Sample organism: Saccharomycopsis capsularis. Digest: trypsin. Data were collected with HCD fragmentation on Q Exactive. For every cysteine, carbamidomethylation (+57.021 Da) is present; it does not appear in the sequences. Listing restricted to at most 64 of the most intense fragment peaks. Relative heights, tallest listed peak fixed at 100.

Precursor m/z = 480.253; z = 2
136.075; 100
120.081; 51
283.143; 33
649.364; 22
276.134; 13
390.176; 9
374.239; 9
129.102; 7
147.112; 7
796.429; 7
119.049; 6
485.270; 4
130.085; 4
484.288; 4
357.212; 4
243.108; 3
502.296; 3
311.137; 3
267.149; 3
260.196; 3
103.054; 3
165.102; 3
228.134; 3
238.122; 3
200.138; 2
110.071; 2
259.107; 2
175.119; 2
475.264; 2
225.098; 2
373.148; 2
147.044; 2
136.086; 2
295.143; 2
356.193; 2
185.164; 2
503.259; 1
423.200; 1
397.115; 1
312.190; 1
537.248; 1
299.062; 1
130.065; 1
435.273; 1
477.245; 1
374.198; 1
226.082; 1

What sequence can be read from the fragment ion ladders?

A neutral mass of 958.491 Da follows from the precursor at m/z 480.253 with charge 2+.

Stepping through the y ions from the C-terminus, beginning from water plus a proton (19.018):
y1 147.112: +128.094 = K
y2 260.196: +113.084 = L/I
y3 374.239: +114.043 = N
y4 502.296: +128.057 = Q
y5 649.364: +147.068 = F
y6 796.429: +147.065 = F
MH+ - last y ion: 163.07 = Y

matched_peptide = YFFQNLK; calculated_mass = 958.491 Da. The masses do not tell L from I, so that choice is not read from the ladders.

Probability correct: 99%
What each peak is: [(136.075, "immonium Y"), (120.081, "immonium F"), (283.143, "a2"), (649.364, "y5"), (276.134, "internal-FQ"), (390.176, "internal-FQN"), (374.239, "y3"), (129.102, "y1-H2O"), (147.112, "y1"), (796.429, "y6"), (485.270, "y4-NH3"), (130.085, "y1-NH3"), (484.288, "y4-H2O"), (357.212, "y3-NH3"), (243.108, "internal-QN"), (502.296, "y4"), (311.137, "b2"), (267.149, "internal-FF-CO"), (260.196, "y2"), (228.134, "internal-NL"), (200.138, "internal-NL-CO"), (295.143, "internal-FF"), (356.193, "internal-QNL"), (503.259, "internal-FQNL"), (423.200, "internal-FFQ")]